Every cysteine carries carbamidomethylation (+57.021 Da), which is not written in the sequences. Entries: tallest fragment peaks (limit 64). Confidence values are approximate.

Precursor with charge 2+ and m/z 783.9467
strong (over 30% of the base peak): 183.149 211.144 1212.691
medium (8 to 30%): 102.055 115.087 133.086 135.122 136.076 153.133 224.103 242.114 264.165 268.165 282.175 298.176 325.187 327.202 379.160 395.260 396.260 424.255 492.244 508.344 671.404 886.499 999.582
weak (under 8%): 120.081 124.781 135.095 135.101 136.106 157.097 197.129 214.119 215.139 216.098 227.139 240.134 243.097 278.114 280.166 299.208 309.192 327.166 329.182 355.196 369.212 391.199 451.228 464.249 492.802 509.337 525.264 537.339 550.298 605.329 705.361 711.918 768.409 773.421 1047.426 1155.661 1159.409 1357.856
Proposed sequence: GSPLGGVITNYLLEK(+6), probability 0.99
Elemental formula: C65[13C]6H117N17O22
Calculated mass: 1565.8760 Da
Bonds covered: 11 of 14
Species: Mus musculus
Neutral mass: 1565.879 Da
Residues whose order the peaks leave open: G1-S2, G6-V7, T9-N10
Assigned peaks:
* 102.055 = imm(E)
* 135.122 = y1-H2O
* 136.076 = imm(Y)
* 136.106 = y1-NH3
* 153.133 = y1
* 214.119 = a3
* 224.103 = b3-H2O
* 242.114 = b3
* 264.165 = y2-H2O
* 268.165 = int PLG
* 280.166 = int SPL-H2O
* 282.175 = y2
* 298.176 = int SPL
* 325.187 = int PLGG
* 327.202 = a4
* 329.182 = int ITN
* 355.196 = b4
* 379.160 = int TNY
* 391.199 = int NYL
* 395.260 = y3
* 424.255 = int PLGGV
* 451.228 = b6-H2O
* 492.244 = int ITNY
* 508.344 = y4
* 537.339 = int PLGGVI
* 550.298 = b7-H2O
* 671.404 = y5
* 711.918 = y13++
* 886.499 = y7
* 999.582 = y8
* 1155.661 = y10
* 1212.691 = y11

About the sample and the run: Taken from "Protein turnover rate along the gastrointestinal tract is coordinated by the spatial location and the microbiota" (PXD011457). Sample from Mus musculus. Recorded for this sample: treatment: germ-free. The protein sample was treated with trypsin for digestion. The spectra were recorded with HCD fragmentation.